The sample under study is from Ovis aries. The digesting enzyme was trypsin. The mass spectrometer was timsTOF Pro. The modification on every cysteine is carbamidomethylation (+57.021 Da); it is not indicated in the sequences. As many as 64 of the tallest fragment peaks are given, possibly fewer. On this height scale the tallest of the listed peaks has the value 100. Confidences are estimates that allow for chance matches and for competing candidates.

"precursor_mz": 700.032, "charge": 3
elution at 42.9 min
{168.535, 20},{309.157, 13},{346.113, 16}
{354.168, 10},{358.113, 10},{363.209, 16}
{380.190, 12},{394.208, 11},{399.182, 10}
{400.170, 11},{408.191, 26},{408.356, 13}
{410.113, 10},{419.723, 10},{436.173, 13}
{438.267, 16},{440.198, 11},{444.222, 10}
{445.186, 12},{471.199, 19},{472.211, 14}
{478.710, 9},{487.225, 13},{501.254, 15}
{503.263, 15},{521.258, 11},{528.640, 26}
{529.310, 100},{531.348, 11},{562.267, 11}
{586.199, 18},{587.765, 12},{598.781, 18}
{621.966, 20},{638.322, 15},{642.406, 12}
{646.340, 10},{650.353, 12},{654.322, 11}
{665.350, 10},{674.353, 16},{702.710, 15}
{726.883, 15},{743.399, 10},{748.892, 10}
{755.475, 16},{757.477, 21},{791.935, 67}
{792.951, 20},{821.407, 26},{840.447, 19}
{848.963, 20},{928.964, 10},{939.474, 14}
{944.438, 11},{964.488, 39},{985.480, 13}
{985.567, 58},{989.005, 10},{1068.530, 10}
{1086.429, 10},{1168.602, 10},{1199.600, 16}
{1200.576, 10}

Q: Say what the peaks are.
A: y4 = 529.310; y13^2 = 791.935; y8 = 985.567; y16^2 = 964.488; y14^2 = 848.963; y14-NH3^2 = 840.447; y6 = 755.475; y12^2 = 743.399; y15^2 = 928.964

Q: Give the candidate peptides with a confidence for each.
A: GLACNPNCLITELLPEKR (99%)

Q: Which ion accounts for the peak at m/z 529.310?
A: That's y4 at m/z 529.310, in other words the last 4 residues (PEKR), charge 1+.

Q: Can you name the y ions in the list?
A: y4, y6, y8, y12, y13, y14, y15 and y16.

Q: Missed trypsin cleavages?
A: missed=1; after K17.